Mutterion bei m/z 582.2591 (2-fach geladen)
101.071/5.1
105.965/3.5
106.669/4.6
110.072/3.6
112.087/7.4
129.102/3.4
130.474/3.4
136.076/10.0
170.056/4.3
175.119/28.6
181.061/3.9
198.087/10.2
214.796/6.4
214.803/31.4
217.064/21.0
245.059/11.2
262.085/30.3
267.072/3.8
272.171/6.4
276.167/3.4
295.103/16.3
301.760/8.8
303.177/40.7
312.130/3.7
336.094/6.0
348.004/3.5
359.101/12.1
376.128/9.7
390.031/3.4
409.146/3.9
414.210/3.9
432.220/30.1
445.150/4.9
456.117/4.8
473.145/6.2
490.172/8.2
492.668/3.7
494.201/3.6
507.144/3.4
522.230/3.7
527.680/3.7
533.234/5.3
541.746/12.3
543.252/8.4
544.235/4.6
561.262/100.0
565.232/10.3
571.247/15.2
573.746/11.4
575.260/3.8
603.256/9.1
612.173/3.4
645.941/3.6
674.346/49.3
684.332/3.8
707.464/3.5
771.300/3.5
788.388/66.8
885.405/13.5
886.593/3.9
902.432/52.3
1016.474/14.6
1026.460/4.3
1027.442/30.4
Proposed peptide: M(+15.99)NNNIEEQR (prob. 0.99)
Precursor error: -0.0 ppm | Explained intensity: 66% | Bonds covered: 8 of 8 | Protein's organism: Homo sapiens | Precursor neutral mass: 1162.504 Da | Peptide ends: one end was not made by the enzyme | Stretches of unproven order: none
Identified fragments:
m/z 101.071: immonium Q
m/z 112.087: immonium R-NH3
m/z 175.119: y(1)
m/z 198.087: b(2)-CH4SO
m/z 245.059: b(2)-NH3
m/z 262.085: b(2)
m/z 303.177: y(2)
m/z 312.130: b(3)-CH4SO
m/z 359.101: b(3)-NH3
m/z 376.128: b(3)
m/z 414.210: y(3)-H2O
m/z 432.220: y(3)
m/z 473.145: b(4)-NH3
m/z 490.172: b(4)
m/z 543.252: y(4)-H2O
m/z 544.235: y(4)-NH3
m/z 561.262: y(4)
m/z 573.746: parent-NH3++
m/z 575.260: a(5)
m/z 603.256: b(5)
m/z 674.346: y(5)
m/z 788.388: y(6)
m/z 885.405: y(7)-NH3
m/z 902.432: y(7)
m/z 1016.474: y(8)

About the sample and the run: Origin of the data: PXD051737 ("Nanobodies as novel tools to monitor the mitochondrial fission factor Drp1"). The sample material stems from Homo sapiens. Sample details: strain: U2OS; material: cell lysate pull-down (bound fraction); extract: nanotrap immunoprecipitation. The enzyme used for digestion was trypsin. Measured on Q Exactive HF. Charge deconvolution was applied to those fragments whose charge was readable.